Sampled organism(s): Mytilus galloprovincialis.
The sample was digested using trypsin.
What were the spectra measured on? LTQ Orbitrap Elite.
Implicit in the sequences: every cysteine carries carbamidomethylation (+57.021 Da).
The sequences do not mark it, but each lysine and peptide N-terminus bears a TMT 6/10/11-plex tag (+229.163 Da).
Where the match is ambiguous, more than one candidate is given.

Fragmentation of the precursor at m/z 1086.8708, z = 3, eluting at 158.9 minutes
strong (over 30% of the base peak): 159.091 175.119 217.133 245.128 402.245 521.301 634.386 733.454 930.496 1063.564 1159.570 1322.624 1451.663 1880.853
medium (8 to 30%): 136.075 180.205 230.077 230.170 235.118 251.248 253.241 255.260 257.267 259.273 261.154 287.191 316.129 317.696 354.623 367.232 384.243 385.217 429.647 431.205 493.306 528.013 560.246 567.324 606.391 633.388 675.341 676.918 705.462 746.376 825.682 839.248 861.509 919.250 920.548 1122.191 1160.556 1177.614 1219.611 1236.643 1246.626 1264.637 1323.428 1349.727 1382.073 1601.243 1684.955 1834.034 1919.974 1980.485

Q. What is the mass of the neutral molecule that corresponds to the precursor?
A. 3257.591 Da, i.e. (m/z − 1.00728) × 3.

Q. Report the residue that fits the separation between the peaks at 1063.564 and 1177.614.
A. The residue matching the gap of 114.050 is asparagine (N), residue mass 114.043.

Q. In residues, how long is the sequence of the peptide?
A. Its length is 28 residues.

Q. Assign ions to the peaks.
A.
- 175.119: y1 +R
- 402.245: y3 +NI
- 675.341: y6 +SAD
- 746.376: y7 +A
- 930.496: y9 +AI
- 1159.570: y12 +GGD
- 1322.624: y13 +Y
- 1451.663: y14 +E
- 287.191: b1 +G
- 384.243: b2 +P
- 521.301: b3 +H
- 261.154: b3^2
- 634.386: b4 +L
- 317.696: b4^2
- 733.454: b5 +V
- 367.232: b5^2
- 861.509: b6 +Q
- 1063.564: b8 +SD
- 1177.614: b9 +N
- 1264.637: b10 +S
- 385.217: y3-NH3
- 1246.626: b10-H2O
- 493.306: a3
- 606.391: a4
- 705.462: a5
- 1236.643: a10
- 217.133: internal PF-CO
- 230.077: internal DN
- 235.118: internal PH
- 245.128: internal PF
- 316.129: internal WE
- 431.205: internal PFW
- 560.246: internal PFWE
- 136.075: imm. Y
- 159.091: imm. W
- 230.170: tag ion

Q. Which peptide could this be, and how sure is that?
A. {"GPHLVQSDNSIPFWEYGGDAIASADNIR": "confident, 99%"}

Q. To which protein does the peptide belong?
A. Lectin, mannose-binding 1 (MGAL_10B045010, A0A8B6CGY0), residues 42 to 69 (shared; other genes: 1).

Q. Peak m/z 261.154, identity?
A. The peak at m/z 261.154 is b3^2: the first 3 residues (GPH), charge 2+.